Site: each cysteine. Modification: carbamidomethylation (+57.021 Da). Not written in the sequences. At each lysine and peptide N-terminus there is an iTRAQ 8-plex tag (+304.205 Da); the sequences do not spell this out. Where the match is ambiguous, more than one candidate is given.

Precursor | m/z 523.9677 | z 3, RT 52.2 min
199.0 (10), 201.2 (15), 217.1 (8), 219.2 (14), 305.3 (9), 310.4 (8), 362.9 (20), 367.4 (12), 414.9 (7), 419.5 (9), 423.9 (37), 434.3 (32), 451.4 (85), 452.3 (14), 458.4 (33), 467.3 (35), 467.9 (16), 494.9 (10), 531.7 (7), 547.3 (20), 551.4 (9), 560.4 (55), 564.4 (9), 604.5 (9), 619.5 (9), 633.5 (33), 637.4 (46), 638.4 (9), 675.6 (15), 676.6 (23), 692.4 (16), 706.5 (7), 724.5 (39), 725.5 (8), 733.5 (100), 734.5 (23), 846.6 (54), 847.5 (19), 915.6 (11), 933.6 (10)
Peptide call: ELGELSEGK - near certain
Modifications: only the fixed ones
Molecular formula: C54[13C]14H116N16[15N]2O23
Precursor error: -3.7 ppm
Intensity explained: 80%
Observed mass: 1568.881 Da
Order taken from the database: none
Peaks accounted for:
* 310.4 = y3-H2O++
* 362.9 = y4++
* 367.4 = b4++
* 414.9 = b5-H2O++
* 419.5 = y5++
* 423.9 = b5++
* 434.3 = b1
* 451.4 = y1
* 452.3 = y1 isotope
* 458.4 = b6-H2O++
* 467.3 = b6++
* 531.7 = b7++
* 547.3 = b2
* 551.4 = b8-H2O++
* 560.4 = b8++
* 604.5 = b3
* 619.5 = y3-H2O
* 637.4 = y3
* 638.4 = y3 isotope
* 706.5 = y4-H2O
* 724.5 = y4
* 725.5 = y4 isotope
* 733.5 = b4
* 734.5 = b4 isotope
* 846.6 = b5
* 847.5 = b5 isotope
* 915.6 = b6-H2O
* 933.6 = b6

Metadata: Sample: Rattus rattus. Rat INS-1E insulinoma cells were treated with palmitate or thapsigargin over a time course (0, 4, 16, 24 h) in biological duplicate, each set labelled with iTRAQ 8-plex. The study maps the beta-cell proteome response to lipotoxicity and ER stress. Conditions of this sample: material: INS-1E insulinoma cells; strain: INS-1E. Enzyme used for proteolysis: trypsin. Spectra were acquired by CID fragmentation; the instrument was LTQ Orbitrap Velos. Low-resolution MS/MS; allow 0.5 m/z on fragment masses.